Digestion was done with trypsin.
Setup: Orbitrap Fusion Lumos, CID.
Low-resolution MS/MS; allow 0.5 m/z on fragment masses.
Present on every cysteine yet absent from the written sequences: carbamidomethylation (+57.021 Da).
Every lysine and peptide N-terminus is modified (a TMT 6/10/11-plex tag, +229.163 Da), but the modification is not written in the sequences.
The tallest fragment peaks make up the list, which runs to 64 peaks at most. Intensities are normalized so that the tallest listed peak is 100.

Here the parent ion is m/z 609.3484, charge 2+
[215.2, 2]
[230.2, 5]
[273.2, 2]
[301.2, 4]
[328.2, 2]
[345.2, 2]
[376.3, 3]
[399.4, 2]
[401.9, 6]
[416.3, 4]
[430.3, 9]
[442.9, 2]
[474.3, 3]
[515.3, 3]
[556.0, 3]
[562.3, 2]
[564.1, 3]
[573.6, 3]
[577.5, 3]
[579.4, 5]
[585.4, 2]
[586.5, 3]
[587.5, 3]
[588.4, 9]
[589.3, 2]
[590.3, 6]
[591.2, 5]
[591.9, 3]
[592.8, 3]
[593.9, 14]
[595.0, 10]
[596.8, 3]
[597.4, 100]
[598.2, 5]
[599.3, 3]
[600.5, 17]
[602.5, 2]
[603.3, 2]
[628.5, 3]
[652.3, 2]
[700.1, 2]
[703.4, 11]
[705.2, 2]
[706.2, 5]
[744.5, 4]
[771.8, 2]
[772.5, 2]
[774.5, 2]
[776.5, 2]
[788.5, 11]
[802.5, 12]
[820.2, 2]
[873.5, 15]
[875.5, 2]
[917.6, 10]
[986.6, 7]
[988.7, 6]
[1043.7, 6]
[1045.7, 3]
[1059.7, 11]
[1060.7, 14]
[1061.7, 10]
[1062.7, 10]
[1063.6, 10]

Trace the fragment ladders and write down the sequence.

Neutral mass 1216.682 Da (precursor m/z 609.3484, 2+).

For the y series, read from the C-terminus and start from water plus a proton (19.018):
y? 416.3: +397.3 = a gap that this step does not resolve
y? 628.5: +212.2 = maybe D + P, or L/I + V; order not shown
y? 788.5: +160.0 = C(+57.02)
y? 917.6: +129.1 = E
Mass difference, last y ion to MH+: 300.1 = A with the terminal +229.16

We read the b series from the N-terminus, starting from a proton (1.007):
b1 301.2: +300.2 = A with the terminal +229.16
b2 430.3: +129.1 = E
b3 590.3: +160.0 = C(+57.02)
b4 703.4: +113.1 = L/I
b5 802.5: +99.1 = V
b6 873.5: +71.0 = A
b7 986.6: +113.1 = L/I
b8 1043.7: +57.1 = G
Going from the last b ion to the whole peptide (MH+ minus water): 156.0 = R

So the match is AECLVALGR, and its mass works out to 1216.680 Da. The ladders do not distinguish L from I.

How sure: near certain
Fragment matches: y2-NH3 = 215.2, b1 = 301.2, y3-NH3 = 328.2, y4 = 416.3, b2 = 430.3, a3 = 562.3, b3 = 590.3, precursor-H2O++ = 600.5, y6 = 628.5, b4 = 703.4, a5 = 774.5, y7 = 788.5, b5 = 802.5, b6 = 873.5, y8 = 917.6, b7 = 986.6, b8 = 1043.7